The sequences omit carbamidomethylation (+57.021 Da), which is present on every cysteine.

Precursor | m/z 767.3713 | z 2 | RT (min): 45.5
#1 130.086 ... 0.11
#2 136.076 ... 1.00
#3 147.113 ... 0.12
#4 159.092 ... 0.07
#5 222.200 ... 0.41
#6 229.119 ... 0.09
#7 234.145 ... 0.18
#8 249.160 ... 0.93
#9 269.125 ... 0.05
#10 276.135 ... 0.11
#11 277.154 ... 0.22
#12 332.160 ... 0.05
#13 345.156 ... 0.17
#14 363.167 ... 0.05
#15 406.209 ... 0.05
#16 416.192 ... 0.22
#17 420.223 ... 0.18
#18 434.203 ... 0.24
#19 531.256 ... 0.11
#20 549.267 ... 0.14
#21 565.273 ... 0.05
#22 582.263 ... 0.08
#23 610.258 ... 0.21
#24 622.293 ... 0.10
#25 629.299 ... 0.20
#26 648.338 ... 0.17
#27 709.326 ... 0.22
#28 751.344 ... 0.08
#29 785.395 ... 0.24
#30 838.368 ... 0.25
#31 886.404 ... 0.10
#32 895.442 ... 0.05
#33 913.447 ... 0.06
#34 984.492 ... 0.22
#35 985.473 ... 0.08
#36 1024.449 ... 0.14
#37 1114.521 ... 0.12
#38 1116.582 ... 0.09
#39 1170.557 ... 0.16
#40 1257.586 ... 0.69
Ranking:
  YLSGEAQHVEWSK: 0.99
Modifications: none; Elemental formula: C69H100N18O22; Monoisotopic mass: 1532.7260 Da; Bonds covered: 10 of 12; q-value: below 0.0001; Order taken from the database: Y1-L2, G4-E5
Labelled peaks: 136.076 immonium Y; 249.160 a2; 1257.586 y11; 785.395 y6; 984.492 y8; 277.154 b2; 629.299 y11(2+); 420.223 y3; 234.145 y2; 648.338 y5; 1170.557 y10; 549.267 y4; 147.113 y1; 1114.521 b10; 531.256 y4-H2O; 130.086 y1-NH3; 886.404 b8; 229.119 internal VE; 985.473 b9; 159.092 immonium W; 913.447 y7; 895.442 y7-H2O

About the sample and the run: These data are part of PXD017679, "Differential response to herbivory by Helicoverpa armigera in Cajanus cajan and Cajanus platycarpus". The sample under study is from Cajanus cajan. Protein cleavage by trypsin. Measured on Q Exactive HF.